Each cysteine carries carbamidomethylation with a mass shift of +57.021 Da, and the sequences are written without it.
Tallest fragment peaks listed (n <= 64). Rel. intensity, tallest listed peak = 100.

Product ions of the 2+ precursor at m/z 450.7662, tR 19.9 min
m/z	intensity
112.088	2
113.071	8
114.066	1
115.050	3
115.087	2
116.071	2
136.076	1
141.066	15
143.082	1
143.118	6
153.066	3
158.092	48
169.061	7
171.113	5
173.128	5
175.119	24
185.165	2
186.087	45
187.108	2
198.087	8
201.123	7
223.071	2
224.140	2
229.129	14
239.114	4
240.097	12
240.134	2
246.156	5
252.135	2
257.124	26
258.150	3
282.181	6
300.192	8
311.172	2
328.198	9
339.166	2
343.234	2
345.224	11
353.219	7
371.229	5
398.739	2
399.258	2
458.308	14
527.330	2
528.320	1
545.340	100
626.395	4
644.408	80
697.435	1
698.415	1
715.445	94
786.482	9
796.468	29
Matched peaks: y_1+ = 175.119 | y_2+ = 246.156 | y_3+ = 345.224 | y_4+ = 458.308 | y_5+ = 545.340 | y_6+ = 644.408 | y_7+ = 715.445 | y_8+ = 786.482 | b_2+ = 186.087 | b_3+ = 257.124 | y_3-NH3+ = 328.198 | y_5-H2O+ = 527.330 | y_6-H2O+ = 626.395 | y_7-H2O+ = 697.435 | y_7-NH3+ = 698.415 | b_2-NH3+ = 169.061 | b_3-H2O+ = 239.114 | b_3-NH3+ = 240.097 | b_4-NH3+ = 339.166 | a_2+ = 158.092 | a_3+ = 229.129 | internal AA-CO = 115.087 | internal AA = 143.082 | internal AV-CO = 143.118 | internal AV = 171.113 | internal SI-CO = 173.128 | internal VS = 187.108 | internal SI = 201.123 | internal VSI-H2O = 282.181 | internal VSI = 300.192 | internal AVSI = 371.229 | internal VSIV = 399.258 | imm R-NH3 = 112.088
First choice: NAAVSIVAR
Match confidence: 99%
Calculated monoisotopic mass: 899.5189 Da
Backbone bonds with an ion: 8 of 8
Neutral mass: 899.518 Da
Peptide ends: one end was not made by the enzyme

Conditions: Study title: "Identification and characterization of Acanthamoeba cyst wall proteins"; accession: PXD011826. Source organism: Acanthamoeba castellanii str. Neff. Conditions of this sample: strain: Neff; material: purified mature cyst walls. The enzyme used for digestion was trypsin.